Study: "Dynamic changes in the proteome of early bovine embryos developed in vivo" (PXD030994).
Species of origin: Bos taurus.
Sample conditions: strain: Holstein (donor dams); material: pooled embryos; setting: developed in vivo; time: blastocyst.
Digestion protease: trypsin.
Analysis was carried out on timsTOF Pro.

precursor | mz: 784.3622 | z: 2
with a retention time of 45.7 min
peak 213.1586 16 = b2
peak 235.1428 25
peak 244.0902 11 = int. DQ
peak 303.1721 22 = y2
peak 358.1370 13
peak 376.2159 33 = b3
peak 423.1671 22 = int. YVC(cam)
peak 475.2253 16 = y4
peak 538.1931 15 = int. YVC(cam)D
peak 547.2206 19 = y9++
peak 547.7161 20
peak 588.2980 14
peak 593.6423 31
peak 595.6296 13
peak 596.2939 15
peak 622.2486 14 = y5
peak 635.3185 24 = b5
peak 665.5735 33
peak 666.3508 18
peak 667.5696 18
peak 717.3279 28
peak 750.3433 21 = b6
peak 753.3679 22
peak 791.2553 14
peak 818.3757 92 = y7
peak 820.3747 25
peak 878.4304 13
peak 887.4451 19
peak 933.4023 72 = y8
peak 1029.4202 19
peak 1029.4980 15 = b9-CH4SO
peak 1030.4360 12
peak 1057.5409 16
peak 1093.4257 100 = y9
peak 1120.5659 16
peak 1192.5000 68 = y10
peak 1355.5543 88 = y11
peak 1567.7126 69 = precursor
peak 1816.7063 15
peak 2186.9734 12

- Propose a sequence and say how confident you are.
  LVYVC(cam)DPVM(ox)GDQR (near certain, 99%)